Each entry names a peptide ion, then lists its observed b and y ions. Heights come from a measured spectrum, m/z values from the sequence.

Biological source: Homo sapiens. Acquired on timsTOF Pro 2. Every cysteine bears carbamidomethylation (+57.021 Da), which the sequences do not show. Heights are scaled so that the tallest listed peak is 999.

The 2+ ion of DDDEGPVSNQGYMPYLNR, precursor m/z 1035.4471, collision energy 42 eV
402.246	752	y(3)
532.152	123	b(5)
662.362	999	y(5)
728.273	483	b(7)
793.403	606	y(6)
815.305	292	b(8)
956.466	135	y(7)
1013.487	281	y(8)

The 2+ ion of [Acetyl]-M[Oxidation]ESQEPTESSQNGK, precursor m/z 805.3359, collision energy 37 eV
406.128	895	b(3)
446.236	999	y(4)
533.268	250	y(5)
534.186	479	b(4)
620.300	520	y(6)
663.229	208	b(5)
749.342	229	y(7)
850.390	895	y(8)
947.443	645	y(9)
1076.485	833	y(10)
1204.544	250	y(11)

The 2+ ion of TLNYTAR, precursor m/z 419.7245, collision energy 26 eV
246.156	155	y(2)
329.182	162	b(3)
347.204	293	y(3)
492.245	200	b(4)
510.267	427	y(4)
624.310	999	y(5)
737.394	362	y(6)

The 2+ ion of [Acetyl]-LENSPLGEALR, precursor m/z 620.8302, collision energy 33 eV
288.203	89	y(2)
399.187	88	b(3)
486.219	107	b(4)
545.304	195	y(5)
583.272	66	b(5)
658.388	83	y(6)
755.441	999	y(7)

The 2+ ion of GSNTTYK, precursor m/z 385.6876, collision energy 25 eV
310.176	999	y(2)
411.224	702	y(3)
512.271	783	y(4)
626.314	675	y(5)
713.346	324	y(6)

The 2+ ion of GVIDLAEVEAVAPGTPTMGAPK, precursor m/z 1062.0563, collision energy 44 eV
244.166	458	y(2)
372.224	375	y(4)
385.208	281	b(4)
498.292	270	b(5)
503.265	448	y(5)
569.329	312	b(6)
604.312	104	y(6)
698.372	531	b(7)
701.365	448	y(7)
797.440	468	b(8)
802.413	114	y(8)
926.483	125	b(9)
956.487	937	y(10)
997.520	406	b(10)
1027.524	999	y(11)
1096.589	343	b(11)
1126.593	479	y(12)
1167.626	479	b(12)
1197.630	104	y(13)
1425.741	510	y(15)

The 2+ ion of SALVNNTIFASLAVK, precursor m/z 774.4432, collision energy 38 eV
246.181	432	y(2)
272.160	819	b(3)
317.218	225	y(3)
371.229	495	b(4)
430.302	189	y(4)
485.272	342	b(5)
517.334	567	y(5)
588.372	486	y(6)
599.315	378	b(6)
700.362	225	b(7)
735.440	999	y(7)
813.446	486	b(8)
848.524	621	y(8)
949.572	540	y(9)
960.515	360	b(9)
1063.615	324	y(10)
1177.658	243	y(11)
1276.726	117	y(12)

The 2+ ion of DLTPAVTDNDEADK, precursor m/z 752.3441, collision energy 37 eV
229.118	999	b(2)
330.166	532	b(3)
462.219	999	y(4)
498.256	612	b(5)
597.324	387	b(6)
691.289	451	y(6)
806.316	564	y(7)
907.364	161	y(8)
1006.432	628	y(9)
1174.522	338	y(11)
1275.570	161	y(12)

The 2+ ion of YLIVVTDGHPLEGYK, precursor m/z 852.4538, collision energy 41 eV
277.155	904	b(2)
310.176	595	y(2)
367.198	297	y(3)
390.239	916	b(3)
489.307	999	b(4)
496.240	523	y(4)
588.376	606	b(5)
609.324	285	y(5)
689.423	559	b(6)
706.377	904	y(6)
804.450	250	b(7)
843.436	274	y(7)
900.457	535	y(8)
998.531	155	b(9)
1015.484	119	y(9)
1116.532	274	y(10)
1208.667	345	b(11)
1215.600	369	y(11)
1314.669	119	y(12)

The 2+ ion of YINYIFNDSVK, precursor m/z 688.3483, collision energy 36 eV
277.155	181	b(2)
333.213	205	y(3)
391.198	218	b(3)
448.240	185	y(4)
554.261	222	b(4)
562.283	653	y(5)
667.345	133	b(5)
709.352	999	y(6)
822.436	250	y(7)
985.499	40	y(8)
1099.542	322	y(9)
1212.626	93	y(10)

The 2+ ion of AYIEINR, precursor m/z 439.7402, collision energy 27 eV
235.108	115	b(2)
348.192	62	b(3)
402.246	166	y(3)
531.289	984	y(4)
644.373	999	y(5)
807.436	120	y(6)

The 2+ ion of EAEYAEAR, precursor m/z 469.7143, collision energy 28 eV
246.156	403	y(2)
330.130	170	b(3)
375.199	430	y(3)
446.236	999	y(4)
493.193	125	b(4)
609.299	860	y(5)
693.273	251	b(6)
738.342	815	y(6)
809.379	430	y(7)

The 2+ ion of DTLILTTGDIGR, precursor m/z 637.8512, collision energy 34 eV
330.166	446	b(3)
345.224	331	y(3)
443.250	446	b(4)
517.273	257	y(5)
556.334	142	b(5)
618.321	500	y(6)
657.382	81	b(6)
719.368	999	y(7)
832.452	648	y(8)
945.536	364	y(9)
1058.620	74	y(10)

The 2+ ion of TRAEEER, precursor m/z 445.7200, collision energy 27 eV
304.162	457	y(2)
433.204	185	y(3)
458.236	614	b(4)
562.247	585	y(4)
587.278	157	b(5)
633.284	999	y(5)
716.321	357	b(6)